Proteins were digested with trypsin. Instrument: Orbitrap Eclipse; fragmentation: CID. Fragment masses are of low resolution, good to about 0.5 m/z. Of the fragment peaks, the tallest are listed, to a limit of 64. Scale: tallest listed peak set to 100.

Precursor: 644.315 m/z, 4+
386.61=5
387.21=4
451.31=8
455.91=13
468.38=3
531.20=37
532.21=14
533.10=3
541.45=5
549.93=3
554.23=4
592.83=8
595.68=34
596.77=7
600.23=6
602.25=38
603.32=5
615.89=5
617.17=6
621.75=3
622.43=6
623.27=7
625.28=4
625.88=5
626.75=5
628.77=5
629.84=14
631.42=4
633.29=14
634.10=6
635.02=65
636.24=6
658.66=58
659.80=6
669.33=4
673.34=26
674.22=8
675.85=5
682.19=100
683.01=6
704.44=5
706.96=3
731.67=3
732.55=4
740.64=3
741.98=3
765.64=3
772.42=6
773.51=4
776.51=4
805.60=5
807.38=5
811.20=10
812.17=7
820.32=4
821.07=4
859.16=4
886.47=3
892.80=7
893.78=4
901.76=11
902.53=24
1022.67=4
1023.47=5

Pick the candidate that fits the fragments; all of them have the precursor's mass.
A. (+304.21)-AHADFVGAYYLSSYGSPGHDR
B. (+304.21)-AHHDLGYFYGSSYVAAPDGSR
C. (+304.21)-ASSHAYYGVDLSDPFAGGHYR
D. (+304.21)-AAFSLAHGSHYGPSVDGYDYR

Choose B, (+304.21)-AHHDLGYFYGSSYVAAPDGSR. Ion matches (b and y): 3 for A, 17 for B, 7 for C and 5 for D.

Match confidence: near certain, 99%
Labelled peaks: 531.20 is y5, 532.21 is y5 M+1, 602.25 is y6, 603.32 is y6 M+1, 633.29 is b3-NH3, 634.10 is b3-NH3 M+1, 635.02 is b14(3+), 658.66 is b15(3+), 673.34 is y7, 674.22 is y7 M+1, 682.19 is b16(3+), 772.42 is y8, 773.51 is y8 M+1, 811.20 is y15-H2O(2+) or b12-H2O(2+), 901.76 is b13(2+)